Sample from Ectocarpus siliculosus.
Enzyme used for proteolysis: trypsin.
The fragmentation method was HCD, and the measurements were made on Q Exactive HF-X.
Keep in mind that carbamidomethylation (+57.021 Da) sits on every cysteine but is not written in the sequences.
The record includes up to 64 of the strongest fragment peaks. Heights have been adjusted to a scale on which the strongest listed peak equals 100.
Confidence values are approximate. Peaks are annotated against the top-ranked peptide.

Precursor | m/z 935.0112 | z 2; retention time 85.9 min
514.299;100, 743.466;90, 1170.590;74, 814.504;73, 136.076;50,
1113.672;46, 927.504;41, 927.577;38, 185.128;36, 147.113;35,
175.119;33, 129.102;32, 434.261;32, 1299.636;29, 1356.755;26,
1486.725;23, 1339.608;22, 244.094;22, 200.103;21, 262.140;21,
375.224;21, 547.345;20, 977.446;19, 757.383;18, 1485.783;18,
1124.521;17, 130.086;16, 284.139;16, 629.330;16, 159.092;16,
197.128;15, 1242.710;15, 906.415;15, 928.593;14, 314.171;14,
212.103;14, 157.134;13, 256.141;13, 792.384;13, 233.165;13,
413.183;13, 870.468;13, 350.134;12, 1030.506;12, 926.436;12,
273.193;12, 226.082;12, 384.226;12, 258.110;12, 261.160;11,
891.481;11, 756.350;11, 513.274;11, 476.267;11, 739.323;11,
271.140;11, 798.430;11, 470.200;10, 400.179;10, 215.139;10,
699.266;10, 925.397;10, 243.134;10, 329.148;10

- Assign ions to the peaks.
  y1-H2O at 129.10, y1-NH3 at 130.09, y1 at 147.11, a2 at 157.13, imm W at 159.09, b2 at 185.13, int(AAQ) at 271.14, int(AQE) at 329.15, b4 at 384.23, y4 at 434.26, y5 at 547.35, b7-NH3 at 739.32, y7 at 743.47, b7 at 756.35, y14-H2O^2 at 798.43, y8 at 814.50, b8-NH3 at 925.40, y9 at 927.58, y10 at 1113.67, y11 at 1242.71, y12 at 1356.76, y13 at 1485.78

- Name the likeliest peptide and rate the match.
  LAAQENEWLAPVISSIK
Estimated probability: 99%